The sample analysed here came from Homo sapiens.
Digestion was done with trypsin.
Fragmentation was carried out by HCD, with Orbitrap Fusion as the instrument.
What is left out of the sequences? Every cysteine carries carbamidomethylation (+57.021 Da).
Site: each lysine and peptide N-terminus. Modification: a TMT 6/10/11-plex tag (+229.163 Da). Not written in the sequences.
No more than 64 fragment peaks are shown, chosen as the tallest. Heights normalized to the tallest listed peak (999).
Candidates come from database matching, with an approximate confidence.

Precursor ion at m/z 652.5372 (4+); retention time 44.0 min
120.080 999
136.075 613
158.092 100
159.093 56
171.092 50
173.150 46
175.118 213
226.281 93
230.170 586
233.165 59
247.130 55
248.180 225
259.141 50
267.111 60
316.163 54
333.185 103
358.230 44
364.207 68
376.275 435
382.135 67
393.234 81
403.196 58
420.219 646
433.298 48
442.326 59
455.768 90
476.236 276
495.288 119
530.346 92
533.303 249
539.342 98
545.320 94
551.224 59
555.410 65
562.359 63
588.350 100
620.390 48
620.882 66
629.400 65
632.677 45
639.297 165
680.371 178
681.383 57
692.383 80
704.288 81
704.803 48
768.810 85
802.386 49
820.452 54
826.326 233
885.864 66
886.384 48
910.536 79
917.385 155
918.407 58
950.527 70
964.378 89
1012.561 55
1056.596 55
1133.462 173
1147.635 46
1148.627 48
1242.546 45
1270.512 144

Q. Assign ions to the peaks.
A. 175.118 [y1 +R], 333.185 [y3 +GT], 420.219 [y4 +S], 533.303 [y5 +I], 680.371 [y6 +F], 476.236 [b2 +MD], 639.297 [b3 +Y], 917.385 [b5 +YD], 1133.462 [b7 +SE], 1270.512 [b8 +H], 704.288 [b9^2+ +H], 768.810 [b10^2+ +E], 826.326 [b11^2+ +D], 551.224 [b11^3+], 964.378 [b13^2+ +FE], 158.092 [y1-NH3], 259.141 [y2-NH3], 316.163 [y3-NH3], 403.196 [y4-NH3], 382.135 [int HED], 120.080 [Imm-F], 136.075 [Imm-Y], 230.170 [whole tag]

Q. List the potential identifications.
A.
1. MDYYDSEHHEDFEFISGTR (confidence 99%)

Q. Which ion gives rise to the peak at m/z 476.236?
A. m/z 476.236: b2, the first 2 residues (MD), charge 1+.